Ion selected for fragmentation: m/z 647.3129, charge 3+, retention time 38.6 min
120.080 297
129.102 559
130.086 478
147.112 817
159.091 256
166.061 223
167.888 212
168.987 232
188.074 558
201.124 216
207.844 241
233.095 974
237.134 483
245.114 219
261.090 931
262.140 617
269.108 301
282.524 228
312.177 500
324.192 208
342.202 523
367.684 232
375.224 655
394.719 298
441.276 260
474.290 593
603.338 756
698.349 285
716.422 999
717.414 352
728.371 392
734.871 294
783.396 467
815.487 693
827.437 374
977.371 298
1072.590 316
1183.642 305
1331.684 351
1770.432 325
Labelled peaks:
129.102  y1-H2O+
130.086  y1-NH3+
147.112  y1+
233.095  a2+
245.114  y2-NH3+
261.090  b2+
262.140  y2+
269.108  internal-HM
324.192  internal-VLE-H2O
342.202  internal-VLE
375.224  y3+
474.290  y4+
603.338  y5+
716.422  y6+
734.871  y12++
783.396  y13++
815.487  y7+
1072.590  y9+
1331.684  y11+
Candidate: MENPHMQEQVLEVLDK [99%]
Elemental formula: C82H134N22O28S2; Theoretical neutral mass: 1938.9179 Da; Explained intensity: 62%; Bonds covered: 12 of 15; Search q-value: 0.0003; Observed mass: 1938.917 Da; Order taken from the database: M1-E2, M6-Q7, E8-Q9

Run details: Protein digestion was performed with trypsin. The instrument in this experiment was Q Exactive HF; ions were fragmented by HCD.